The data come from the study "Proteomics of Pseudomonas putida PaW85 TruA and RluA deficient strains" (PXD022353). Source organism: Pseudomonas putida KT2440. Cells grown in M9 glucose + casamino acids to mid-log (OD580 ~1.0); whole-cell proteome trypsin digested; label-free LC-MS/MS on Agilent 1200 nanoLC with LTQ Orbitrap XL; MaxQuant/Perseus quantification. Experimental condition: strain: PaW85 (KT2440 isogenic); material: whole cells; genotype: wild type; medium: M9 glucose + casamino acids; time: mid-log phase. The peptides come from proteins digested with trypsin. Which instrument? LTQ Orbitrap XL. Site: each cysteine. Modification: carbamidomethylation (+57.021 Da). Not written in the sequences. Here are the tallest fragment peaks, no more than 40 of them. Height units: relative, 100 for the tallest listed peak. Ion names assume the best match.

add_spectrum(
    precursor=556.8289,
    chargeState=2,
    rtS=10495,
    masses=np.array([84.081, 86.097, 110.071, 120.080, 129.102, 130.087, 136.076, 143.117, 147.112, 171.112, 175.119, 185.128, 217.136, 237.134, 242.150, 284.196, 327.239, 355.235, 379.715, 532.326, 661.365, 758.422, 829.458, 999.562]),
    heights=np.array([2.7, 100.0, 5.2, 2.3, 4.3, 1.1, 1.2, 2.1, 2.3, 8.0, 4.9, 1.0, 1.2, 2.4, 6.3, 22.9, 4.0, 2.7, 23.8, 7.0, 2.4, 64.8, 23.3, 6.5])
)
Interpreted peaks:
86.097,immonium L/I
143.117,a2
171.112,b2
175.119,y1
185.128,internal IA
242.150,internal GIA
284.196,b3
327.239,a4
355.235,b4
379.715,y6(2+)
532.326,y4
661.365,y5
758.422,y6
829.458,y7
999.562,y9
Potential peptides:
1. LGIAPELMLR (very high)
Molecular formula: C50H89N13O13S
Monoisotopic mass: 1111.6424 Da
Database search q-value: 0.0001
Protein match: Ribonuclease D (rnd, Q88E75)
Species: Pseudomonas putida
Order not shown by the fragments: L7-L9